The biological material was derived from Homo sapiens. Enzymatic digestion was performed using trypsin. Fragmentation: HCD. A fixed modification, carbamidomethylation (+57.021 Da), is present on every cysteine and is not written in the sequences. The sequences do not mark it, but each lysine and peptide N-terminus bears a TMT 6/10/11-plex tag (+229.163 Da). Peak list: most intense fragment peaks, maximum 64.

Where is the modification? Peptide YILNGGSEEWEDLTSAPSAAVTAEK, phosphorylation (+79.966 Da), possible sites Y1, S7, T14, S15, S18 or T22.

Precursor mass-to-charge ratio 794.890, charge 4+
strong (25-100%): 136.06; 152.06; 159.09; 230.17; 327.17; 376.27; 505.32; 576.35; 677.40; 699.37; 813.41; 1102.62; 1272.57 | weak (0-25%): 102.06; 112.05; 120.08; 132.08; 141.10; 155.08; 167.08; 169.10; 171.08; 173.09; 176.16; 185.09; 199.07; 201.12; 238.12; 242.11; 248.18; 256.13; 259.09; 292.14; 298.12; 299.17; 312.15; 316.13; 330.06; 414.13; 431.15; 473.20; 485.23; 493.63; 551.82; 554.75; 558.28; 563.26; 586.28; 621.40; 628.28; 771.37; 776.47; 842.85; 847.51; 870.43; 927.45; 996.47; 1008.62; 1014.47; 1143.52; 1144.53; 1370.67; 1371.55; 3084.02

The modification sits at Y1, so the peptide is Y[+79.9663]ILNGGSEEWEDLTSAPSAAVTAEK. Evidence: b2 at 586.28, b3 at 699.37 and b4 at 813.41. Fits Y1. Does not fit S7. The modification must be on Y1, not on T14, to fit b3 at 699.37, b4 at 813.41 and b9 at 1272.57. Take b3 at 699.37, b4 at 813.41 and b9 at 1272.57: this evidence fits Y1 and not S15.

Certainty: secure, 99%
Labelled peaks: 102.06 Imm-E, 141.10 int. AP-CO, 155.08 int. TA-H2O, 159.09 Imm-W, 167.08 int. PS-H2O, 169.10 int. AP, 173.09 int. TA, 185.09 int. PS, 201.12 int. VT, 230.17 intact tag, 238.12 int. SAP-H2O, 256.13 int. SAP, 259.09 int. EE, 298.12 int. EW-H2O, 316.13 int. EW, 327.17 int. APSA, 376.27 y1, 431.15 int. WED, 473.20 b1, 505.32 y2, 551.82 y9++, 558.28 a2, 576.35 y3, 586.28 b2, 677.40 y4, 699.37 b3, 776.47 y5, 813.41 b4, 847.51 y6, 870.43 b5, 927.45 b6, 996.47 b7-H2O, 1014.47 b7, 1102.62 y9, 1143.52 b8, 1144.53 b8 13C, 1272.57 b9